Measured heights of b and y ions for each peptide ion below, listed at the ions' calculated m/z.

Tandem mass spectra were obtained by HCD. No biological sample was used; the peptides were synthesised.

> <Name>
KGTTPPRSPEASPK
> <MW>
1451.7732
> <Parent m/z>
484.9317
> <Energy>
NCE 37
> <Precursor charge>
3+
m/z,intensidade,atribuição
1166.616,10,y11
1122.590,10,b11
1065.569,130,y10
968.516,60,y9
715.362,30,y7
662.846,569,y13++
653.841,180,b13++
634.336,100,y12++
628.330,50,y6
605.315,100,b12++
583.812,100,y11++
561.799,140,b11++
533.288,420,y10++
531.277,20,y5
526.280,120,b10++
485.272,90,b5
484.762,50,y9++
436.235,20,y8++
413.233,10,b8++
402.235,100,y4
388.219,30,b4
369.716,10,b7++
331.198,130,y3
314.669,20,y6++
287.171,30,b3
244.166,999,y2
186.124,70,b2
147.113,220,y1
END

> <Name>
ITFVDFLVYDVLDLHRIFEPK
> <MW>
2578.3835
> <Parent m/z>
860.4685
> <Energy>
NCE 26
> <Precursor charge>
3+
m/z,intensidade,atribuição
1366.784,12,y11
1267.716,12,y10
1233.657,308,y20++
1183.133,974,y19++
1168.620,25,b19++
1154.632,12,y9
1109.599,555,y18++
1060.065,999,y17++
1039.605,49,y8
1002.551,370,y16++
935.524,12,b8
929.017,382,y15++
926.521,12,y7
872.475,432,y14++
836.455,37,b7
822.941,333,y13++
741.409,74,y12++
723.371,62,b6
683.896,37,y11++
634.362,25,y10++
633.361,12,y5
577.819,25,y9++
576.303,62,b5
461.276,86,b4
373.208,25,y3
362.207,111,b3
244.166,123,y2
215.139,382,b2
END

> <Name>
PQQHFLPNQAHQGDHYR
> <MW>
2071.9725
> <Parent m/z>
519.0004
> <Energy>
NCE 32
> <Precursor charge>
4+
m/z,intensidade,atribuição
1111.503,20,y9
983.444,70,y8
912.407,150,y7
791.879,30,y13++
775.348,170,y6
751.389,110,b6
718.345,100,y12++
661.803,999,y11++
659.314,20,y16+++
647.290,180,y5
638.305,270,b5
613.276,200,y10++
590.268,20,y4
573.941,30,y14+++
556.255,50,y9++
545.775,20,b9++
492.226,180,y8++
491.236,519,b4
481.746,20,b8++
476.237,60,b12+++
475.241,260,y3
456.707,100,y7++
441.538,240,y11+++
376.198,120,b6++
354.177,90,b3
338.182,50,y2
319.656,420,b5++
246.122,140,b4++
238.124,20,y3++
226.119,70,b2
175.119,80,y1
END

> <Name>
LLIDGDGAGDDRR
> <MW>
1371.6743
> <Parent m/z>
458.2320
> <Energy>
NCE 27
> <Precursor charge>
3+
m/z,intensidade,atribuição
630.302,190,y12++
573.760,999,y11++
517.218,390,y10++
459.705,320,y9++
446.247,20,y3
373.681,210,y7++
331.220,70,y2
227.175,170,b2
223.627,20,y3++
175.119,20,y1
END

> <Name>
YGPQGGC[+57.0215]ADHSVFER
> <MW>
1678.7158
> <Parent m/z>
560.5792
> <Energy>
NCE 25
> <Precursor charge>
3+
m/z,intensidade,atribuição
774.389,28,y6
758.833,500,y14++
730.323,500,y13++
681.796,194,y12++
637.330,111,y5
617.767,999,y11++
589.256,139,y10++
560.746,28,y9++
550.298,28,y4
451.230,28,y3
446.203,83,b4
387.698,55,y6++
226.119,83,y3++
221.092,111,b2
175.119,28,y1
END

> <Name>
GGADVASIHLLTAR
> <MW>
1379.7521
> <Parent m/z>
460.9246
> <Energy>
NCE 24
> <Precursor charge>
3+
m/z,intensidade,atribuição
910.547,10,y8
710.431,50,y6
633.862,130,y12++
598.343,529,y11++
573.372,60,y5
540.830,430,y10++
491.296,999,y9++
471.220,10,b6
460.288,90,y4
455.777,280,y8++
412.261,60,y7++
400.183,100,b5
355.719,160,y6++
347.204,40,y3
301.114,210,b4
186.087,150,b3
175.119,10,y1
115.050,70,b2
END

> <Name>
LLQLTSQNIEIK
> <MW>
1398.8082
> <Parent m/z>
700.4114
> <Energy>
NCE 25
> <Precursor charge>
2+
m/z,intensidade,atribuição
1253.710,20,b11
1173.647,190,y10
1140.626,30,b10
1045.589,440,y9
1011.583,40,b9
932.505,609,y8
898.499,20,b8
831.457,360,y7
784.456,10,b7
744.425,110,y6
656.398,10,b6
643.869,90,y11++
616.366,130,y5
587.327,460,y10++
569.366,110,b5
502.324,60,y4
468.318,190,b4
466.756,60,y8++
416.232,20,y7++
389.239,230,y3
355.234,999,b3
260.197,190,y2
227.175,390,b2
147.113,200,y1
END

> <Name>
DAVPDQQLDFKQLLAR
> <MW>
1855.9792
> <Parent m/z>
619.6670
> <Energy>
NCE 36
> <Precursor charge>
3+
m/z,intensidade,atribuição
1474.801,60,y12
1359.774,60,y11
1231.716,290,y10
1103.657,579,y9
990.573,779,y8
875.546,599,y7
786.431,679,y13++
737.904,280,y12++
728.478,330,y6
680.391,140,y11++
616.362,20,y10++
600.383,619,y5
552.332,20,y9++
495.790,60,y8++
472.324,360,y4
438.277,150,y7++
364.742,20,y6++
359.240,200,y3
286.140,140,b3
246.156,180,y2
187.071,999,b2
175.119,220,y1
END

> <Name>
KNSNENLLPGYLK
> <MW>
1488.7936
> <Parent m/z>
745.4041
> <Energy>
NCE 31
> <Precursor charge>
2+
m/z,intensidade,atribuição
1361.706,130,y12
1343.695,60,b12
1247.663,100,y11
1230.611,140,b11
1160.631,30,y10
1067.548,90,b10
1046.588,50,y9
917.545,80,y8
913.474,330,b8
803.503,60,y7
800.390,110,b7
690.419,150,y6
687.306,40,b6
577.334,999,y5
573.263,40,b5
480.282,50,y4
423.260,50,y3
330.177,20,b3
260.197,170,y2
243.145,60,b2
147.113,150,y1
END